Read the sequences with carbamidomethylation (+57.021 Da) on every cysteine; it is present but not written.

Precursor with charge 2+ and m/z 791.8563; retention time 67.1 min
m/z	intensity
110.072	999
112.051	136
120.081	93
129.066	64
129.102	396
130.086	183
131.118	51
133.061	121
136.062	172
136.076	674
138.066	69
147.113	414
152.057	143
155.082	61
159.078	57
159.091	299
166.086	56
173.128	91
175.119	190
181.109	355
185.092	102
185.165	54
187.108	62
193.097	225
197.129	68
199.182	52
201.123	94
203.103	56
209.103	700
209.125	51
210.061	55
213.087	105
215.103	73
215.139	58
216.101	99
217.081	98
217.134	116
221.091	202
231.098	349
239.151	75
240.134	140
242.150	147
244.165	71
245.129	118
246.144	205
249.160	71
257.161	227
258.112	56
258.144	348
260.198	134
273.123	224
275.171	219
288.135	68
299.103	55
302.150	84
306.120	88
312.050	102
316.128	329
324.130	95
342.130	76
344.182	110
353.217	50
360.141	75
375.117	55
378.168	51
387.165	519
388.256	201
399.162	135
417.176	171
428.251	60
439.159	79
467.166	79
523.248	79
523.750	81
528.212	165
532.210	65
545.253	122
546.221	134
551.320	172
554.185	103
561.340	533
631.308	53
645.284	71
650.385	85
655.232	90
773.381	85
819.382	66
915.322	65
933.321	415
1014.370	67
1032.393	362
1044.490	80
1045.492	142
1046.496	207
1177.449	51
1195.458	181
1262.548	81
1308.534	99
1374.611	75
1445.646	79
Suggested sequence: HADDDTYDVYLQK
Conf.: 99%
Monoisotopic mass: 1581.6947 Da
Backbone bonds with an ion: 11 of 12
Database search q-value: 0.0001
From protein: PAW domain-containing protein (CELE_Y50D4B.4, A0A0K3ASH9)
Neutral mass: 1581.698 Da
Order not shown by the fragments: Y7-D8
Identified fragments: 147.11 -> y1, 275.17 -> y2, 388.26 -> y3, 551.32 -> y4, 650.39 -> y5, 1374.61 -> y11, 1445.65 -> y12, 209.10 -> b2, 324.13 -> b3, 439.16 -> b4, 554.19 -> b5, 655.23 -> b6, 933.32 -> b8, 467.17 -> b8(2+), 1032.39 -> b9, 1195.46 -> b10, 1308.53 -> b11, 129.10 -> y1-H2O, 130.09 -> y1-NH3, 257.16 -> y2-H2O, 258.14 -> y2-NH3, 306.12 -> b3-H2O, 915.32 -> b8-H2O, 1014.37 -> b9-H2O, 1177.45 -> b10-H2O, 181.11 -> a2, 187.11 -> int(DV-CO), 215.10 -> int(DV), 217.08 -> int(DT), 242.15 -> int(LQ), 378.17 -> int(YDV), 110.07 -> immonium H, 136.08 -> immonium Y

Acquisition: Organisms in this study: Caenorhabditis elegans and Homo sapiens. Proteolytic enzyme: trypsin. Spectra were acquired by HCD fragmentation; the instrument was Q Exactive HF.